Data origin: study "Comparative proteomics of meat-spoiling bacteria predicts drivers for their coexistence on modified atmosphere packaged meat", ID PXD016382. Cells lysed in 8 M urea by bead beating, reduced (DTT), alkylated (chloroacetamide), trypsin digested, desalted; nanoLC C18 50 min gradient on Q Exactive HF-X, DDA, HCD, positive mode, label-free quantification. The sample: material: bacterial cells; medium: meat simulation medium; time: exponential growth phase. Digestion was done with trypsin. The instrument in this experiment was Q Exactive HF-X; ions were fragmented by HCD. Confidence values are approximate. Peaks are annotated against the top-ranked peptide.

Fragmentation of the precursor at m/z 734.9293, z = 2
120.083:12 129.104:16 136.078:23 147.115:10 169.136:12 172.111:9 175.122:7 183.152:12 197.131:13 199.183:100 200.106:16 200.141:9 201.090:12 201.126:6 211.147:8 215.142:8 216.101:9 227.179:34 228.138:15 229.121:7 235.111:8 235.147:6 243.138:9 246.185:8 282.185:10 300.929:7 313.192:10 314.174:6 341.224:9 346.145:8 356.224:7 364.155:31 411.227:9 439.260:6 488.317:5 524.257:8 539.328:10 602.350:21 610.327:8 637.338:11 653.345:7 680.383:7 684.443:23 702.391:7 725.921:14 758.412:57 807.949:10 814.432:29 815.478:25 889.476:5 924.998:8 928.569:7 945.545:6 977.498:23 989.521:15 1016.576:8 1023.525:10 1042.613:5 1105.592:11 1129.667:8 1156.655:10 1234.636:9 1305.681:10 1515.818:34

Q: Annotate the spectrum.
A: y1-H2O = 129.104; y1 = 147.115; a2 = 172.111; b2 = 200.106; y2 = 246.185; b3 = 313.192; y4 = 488.317; b5-NH3 = 524.257; b6-NH3 = 637.338; y6 = 684.443; p-H2O^2+ = 725.921; y7 = 815.478; y8 = 928.569; y9 = 1042.613; y10 = 1156.655

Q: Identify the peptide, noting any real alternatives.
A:
1) QAINNIMPVLEVK	almost certain, 99%

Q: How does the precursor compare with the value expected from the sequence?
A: We calculate m/z 734.9132, so the error is +21.8 ppm.